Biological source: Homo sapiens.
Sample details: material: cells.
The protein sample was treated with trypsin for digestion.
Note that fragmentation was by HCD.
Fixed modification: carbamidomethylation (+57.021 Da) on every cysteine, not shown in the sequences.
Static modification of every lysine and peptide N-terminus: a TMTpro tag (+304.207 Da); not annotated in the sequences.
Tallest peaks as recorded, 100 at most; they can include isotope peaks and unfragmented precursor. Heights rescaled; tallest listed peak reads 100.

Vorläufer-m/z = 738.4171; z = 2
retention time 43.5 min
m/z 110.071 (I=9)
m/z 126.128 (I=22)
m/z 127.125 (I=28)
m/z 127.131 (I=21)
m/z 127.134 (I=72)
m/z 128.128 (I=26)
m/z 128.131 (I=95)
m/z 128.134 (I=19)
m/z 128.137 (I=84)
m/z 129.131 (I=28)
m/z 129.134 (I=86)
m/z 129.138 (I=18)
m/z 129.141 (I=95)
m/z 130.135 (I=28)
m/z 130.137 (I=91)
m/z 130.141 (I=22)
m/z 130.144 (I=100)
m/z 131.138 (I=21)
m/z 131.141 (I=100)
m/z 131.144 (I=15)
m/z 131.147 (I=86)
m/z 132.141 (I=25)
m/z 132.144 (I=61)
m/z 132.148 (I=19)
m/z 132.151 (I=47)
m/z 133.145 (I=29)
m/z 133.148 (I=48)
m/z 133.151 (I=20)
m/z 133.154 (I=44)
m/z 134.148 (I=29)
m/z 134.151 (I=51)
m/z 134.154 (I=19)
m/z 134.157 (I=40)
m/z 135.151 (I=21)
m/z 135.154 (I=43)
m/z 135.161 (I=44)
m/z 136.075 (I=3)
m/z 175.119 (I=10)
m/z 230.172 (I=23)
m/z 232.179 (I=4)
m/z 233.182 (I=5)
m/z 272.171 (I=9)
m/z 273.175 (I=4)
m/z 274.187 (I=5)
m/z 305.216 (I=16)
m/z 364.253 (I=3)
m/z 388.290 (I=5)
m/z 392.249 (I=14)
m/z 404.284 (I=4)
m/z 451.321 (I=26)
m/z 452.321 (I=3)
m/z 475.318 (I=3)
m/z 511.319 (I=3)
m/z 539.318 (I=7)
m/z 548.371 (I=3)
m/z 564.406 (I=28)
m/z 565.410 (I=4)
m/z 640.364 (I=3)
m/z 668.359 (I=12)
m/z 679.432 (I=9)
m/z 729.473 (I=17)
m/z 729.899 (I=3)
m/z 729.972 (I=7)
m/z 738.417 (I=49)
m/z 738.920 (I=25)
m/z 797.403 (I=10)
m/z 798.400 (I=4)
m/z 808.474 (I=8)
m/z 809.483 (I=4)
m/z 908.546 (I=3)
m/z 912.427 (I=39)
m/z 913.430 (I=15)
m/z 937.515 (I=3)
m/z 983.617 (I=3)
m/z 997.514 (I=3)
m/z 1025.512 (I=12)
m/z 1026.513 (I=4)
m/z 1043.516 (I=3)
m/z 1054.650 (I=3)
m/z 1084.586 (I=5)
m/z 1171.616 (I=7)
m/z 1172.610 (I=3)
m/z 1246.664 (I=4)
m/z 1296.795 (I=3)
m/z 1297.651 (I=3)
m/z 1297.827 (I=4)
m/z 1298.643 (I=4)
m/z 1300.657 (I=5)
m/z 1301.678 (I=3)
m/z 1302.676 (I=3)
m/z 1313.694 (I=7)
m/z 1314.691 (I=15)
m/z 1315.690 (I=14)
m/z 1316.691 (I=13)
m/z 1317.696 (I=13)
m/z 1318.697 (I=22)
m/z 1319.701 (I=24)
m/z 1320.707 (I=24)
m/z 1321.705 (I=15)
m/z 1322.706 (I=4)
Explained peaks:
y1 +K 451.32
y2 +L 564.41
y3 +D 679.43
y4 +E 808.47
y5 +E 937.52
y6 +F 1084.59
b1 +S 392.25
b2 +F 539.32
b3 +E 668.36
b4 +E 797.40
b5 +D 912.43
b6 +L 1025.51
a1 364.25
a2 511.32
a3 640.36
a6 997.51
parent-NH3²⁺ 729.90
parent²⁺ 738.42
cleaved tag 305.22
reporter ion 126.13
reporter ion 127.13
reporter ion 127.13
reporter ion 127.13
reporter ion 128.13
reporter ion 128.13
reporter ion 128.13
reporter ion 128.14
reporter ion 129.13
reporter ion 129.13
reporter ion 129.14
reporter ion 129.14
reporter ion 130.14
reporter ion 130.14
reporter ion 130.14
reporter ion 130.14
reporter ion 131.14
reporter ion 131.14
reporter ion 131.14
reporter ion 131.15
reporter ion 132.14
reporter ion 132.14
reporter ion 132.15
reporter ion 132.15
reporter ion 133.15
reporter ion 133.15
reporter ion 133.15
reporter ion 133.15
reporter ion 134.15
reporter ion 134.15
reporter ion 134.15
reporter ion 134.16
reporter ion 135.15
reporter ion 135.15
reporter ion 135.16
y1 13C 452.32
y2 13C 565.41
parent²⁺ 13C 738.92
b4 13C 798.40
y4 13C 809.48
b5 13C 913.43
b6 13C 1026.51
Top hit: SFEEDLK [secure]
Calculated mass: 1474.8165 Da
Backbone bonds with an ion: 6 of 6
Precursor neutral mass: 1474.820 Da